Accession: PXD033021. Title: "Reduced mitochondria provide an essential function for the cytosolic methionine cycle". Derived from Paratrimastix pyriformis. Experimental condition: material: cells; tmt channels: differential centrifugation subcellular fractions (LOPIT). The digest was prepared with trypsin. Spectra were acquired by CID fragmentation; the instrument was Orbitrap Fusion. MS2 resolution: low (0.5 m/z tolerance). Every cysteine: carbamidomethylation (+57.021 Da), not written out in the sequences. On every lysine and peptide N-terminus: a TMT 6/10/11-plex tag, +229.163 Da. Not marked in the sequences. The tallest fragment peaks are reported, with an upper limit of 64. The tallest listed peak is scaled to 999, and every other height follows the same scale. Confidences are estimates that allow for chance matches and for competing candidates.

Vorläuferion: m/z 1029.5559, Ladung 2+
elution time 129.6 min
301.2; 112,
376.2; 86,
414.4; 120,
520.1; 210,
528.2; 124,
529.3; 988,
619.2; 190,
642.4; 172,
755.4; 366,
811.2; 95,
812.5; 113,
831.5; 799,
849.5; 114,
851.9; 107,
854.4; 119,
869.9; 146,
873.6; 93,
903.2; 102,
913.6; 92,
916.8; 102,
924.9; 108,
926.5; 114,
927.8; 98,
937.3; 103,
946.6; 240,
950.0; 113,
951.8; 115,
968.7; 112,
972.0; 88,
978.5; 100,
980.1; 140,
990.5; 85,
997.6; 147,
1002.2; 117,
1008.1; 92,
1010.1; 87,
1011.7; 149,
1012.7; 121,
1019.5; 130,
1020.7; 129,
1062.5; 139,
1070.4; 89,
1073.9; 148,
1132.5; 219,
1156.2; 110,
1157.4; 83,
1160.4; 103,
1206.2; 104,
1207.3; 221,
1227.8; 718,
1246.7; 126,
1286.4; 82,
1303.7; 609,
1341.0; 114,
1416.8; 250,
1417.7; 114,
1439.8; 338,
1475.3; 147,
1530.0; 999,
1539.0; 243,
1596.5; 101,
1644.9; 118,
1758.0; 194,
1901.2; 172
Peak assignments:
376.2 y4
520.1 y6
619.2 y7
831.5 y9
946.6 y10
1132.5 y12
1246.7 y13
1303.7 y14
1416.8 y15
1530.0 y16
1644.9 y17
1758.0 y18
301.2 b1
414.4 b2
529.3 b3
642.4 b4
755.4 b5
812.5 b6
926.5 b7
1227.8 b10
1341.0 b11
1439.8 b12
1539.0 b13
1417.7 y15+i
Peptide: AIDLLGNGEDLVVGSGSGR (very high)
Modifications: only the fixed ones | Formula: C84[13C]4H149N24[15N]O31 | Calculated monoisotopic mass: 2057.0956 Da | Precursor mass error: +0.8 ppm | From protein: Cilia- and flagella-associated protein 52 (PAPYR_7297, A0ABQ8UDE3) | Taxon: Paratrimastix pyriformis | Specificity: one end was not made by the enzyme | Order not fixed by the main ion series: G8-E9, G14-S15, G16-R19